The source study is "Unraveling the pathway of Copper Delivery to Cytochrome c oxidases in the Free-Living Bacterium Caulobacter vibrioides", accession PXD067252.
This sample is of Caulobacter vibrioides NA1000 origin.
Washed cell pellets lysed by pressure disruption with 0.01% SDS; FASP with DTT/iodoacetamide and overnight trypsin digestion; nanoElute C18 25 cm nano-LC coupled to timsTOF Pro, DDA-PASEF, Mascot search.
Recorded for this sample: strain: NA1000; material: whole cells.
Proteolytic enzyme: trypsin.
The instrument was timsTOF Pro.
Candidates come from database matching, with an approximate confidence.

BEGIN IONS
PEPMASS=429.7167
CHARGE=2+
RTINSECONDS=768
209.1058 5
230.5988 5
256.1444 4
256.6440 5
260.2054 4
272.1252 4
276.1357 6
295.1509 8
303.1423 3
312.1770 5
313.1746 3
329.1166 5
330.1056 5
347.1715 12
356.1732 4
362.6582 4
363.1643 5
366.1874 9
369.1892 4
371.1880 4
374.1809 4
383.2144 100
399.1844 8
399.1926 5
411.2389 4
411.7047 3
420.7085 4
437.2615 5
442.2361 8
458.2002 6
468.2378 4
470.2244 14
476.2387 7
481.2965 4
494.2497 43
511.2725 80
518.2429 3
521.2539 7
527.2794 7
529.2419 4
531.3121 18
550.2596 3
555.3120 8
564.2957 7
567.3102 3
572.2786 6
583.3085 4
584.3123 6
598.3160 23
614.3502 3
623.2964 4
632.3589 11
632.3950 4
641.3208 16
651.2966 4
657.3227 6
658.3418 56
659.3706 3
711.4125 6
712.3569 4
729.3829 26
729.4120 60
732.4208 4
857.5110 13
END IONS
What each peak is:
  312.1770 y(2) +HR
  383.2144 y(3) +A
  511.2725 y(4) +Q
  658.3418 y(5) +F
  729.3829 y(6) +A
  295.1509 y(2)-17
  366.1874 y(3)-17
  494.2497 y(4)-17
  641.3208 y(5)-17
  712.3569 y(6)-17
  458.2002 b(4)-18
  529.2419 b(5)-18
  420.7085 precursor-18^2
  276.1357 int FQ
  347.1715 int AFQ
Peptide call: EAFQAHR
Conf.: near certain
Also possible: -
Calculated mass: 857.4144 Da; Share of listed intensity explained: 53%; Bond coverage: 5 of 6; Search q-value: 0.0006; Organism: Caulobacter vibrioides; Neutral mass: 857.419 Da
Probably co-isolated: KPTAEALK (2+), giving b(5) 527.2794, y(5) 531.3121, b(6) 598.3160, y(6) 632.3589, y(7) 729.4120